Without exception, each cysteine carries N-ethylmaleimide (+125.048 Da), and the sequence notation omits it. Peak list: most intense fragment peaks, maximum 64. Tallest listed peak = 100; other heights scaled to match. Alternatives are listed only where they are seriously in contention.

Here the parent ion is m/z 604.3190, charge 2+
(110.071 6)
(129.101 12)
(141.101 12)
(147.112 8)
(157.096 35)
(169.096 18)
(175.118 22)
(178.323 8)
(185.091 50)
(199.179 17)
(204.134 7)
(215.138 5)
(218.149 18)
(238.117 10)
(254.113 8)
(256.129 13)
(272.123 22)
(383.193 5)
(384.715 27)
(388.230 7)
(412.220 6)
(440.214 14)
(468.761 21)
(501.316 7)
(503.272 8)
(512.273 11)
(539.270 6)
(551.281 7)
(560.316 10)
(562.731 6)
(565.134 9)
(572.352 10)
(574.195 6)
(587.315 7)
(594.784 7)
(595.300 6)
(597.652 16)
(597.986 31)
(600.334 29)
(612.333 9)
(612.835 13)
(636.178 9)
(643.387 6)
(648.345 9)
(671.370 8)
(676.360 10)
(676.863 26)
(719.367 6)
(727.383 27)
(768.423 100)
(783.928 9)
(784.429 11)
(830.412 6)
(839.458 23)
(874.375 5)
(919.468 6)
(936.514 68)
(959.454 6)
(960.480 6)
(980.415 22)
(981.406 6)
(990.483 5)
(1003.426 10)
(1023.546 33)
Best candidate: SPSPAPAPVADAK (99%)
Formula: C53H86N14O18; Calculated mass: 1206.6245 Da; Mass error: -0.8 ppm; Bond coverage: 8 of 12; Neutral mass: 1206.623 Da; Residues whose order the peaks leave open: S1-P2, P8-D11
Labelled peaks: 147.112 (y1); 218.149 (y2); 600.334 (y6); 671.370 (y7); 768.423 (y8); 384.715 (y8++); 839.458 (y9); 936.514 (y10); 468.761 (y10++); 1023.546 (y11); 512.273 (y11++); 185.091 (b2); 272.123 (b3); 440.214 (b5); 990.483 (b11); 129.101 (y1-H2O); 503.272 (y11-H2O++); 254.113 (b3-H2O); 157.096 (a2); 412.220 (a5); 141.101 (internal-PA-CO); 169.096 (internal-PA); 238.117 (internal-SPA-H2O); 256.129 (internal-SPA); 383.193 (internal-PVAD); 551.281 (internal-PAPVAD)

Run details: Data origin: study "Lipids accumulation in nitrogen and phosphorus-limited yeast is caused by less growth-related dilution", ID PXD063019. The study covers Yarrowia lipolytica and Rhodotorula toruloides. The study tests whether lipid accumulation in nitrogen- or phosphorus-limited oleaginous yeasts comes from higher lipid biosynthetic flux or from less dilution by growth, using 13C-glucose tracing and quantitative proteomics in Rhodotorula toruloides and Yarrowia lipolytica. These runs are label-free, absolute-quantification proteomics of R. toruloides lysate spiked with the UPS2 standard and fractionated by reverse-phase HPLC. Recorded for this sample: strain: IFO0880; material: cells; method: label-free data-dependent acquisition, Orbitrap Fusion Lumos. Proteins were subjected to digestion with trypsin. How were the ions fragmented? By HCD.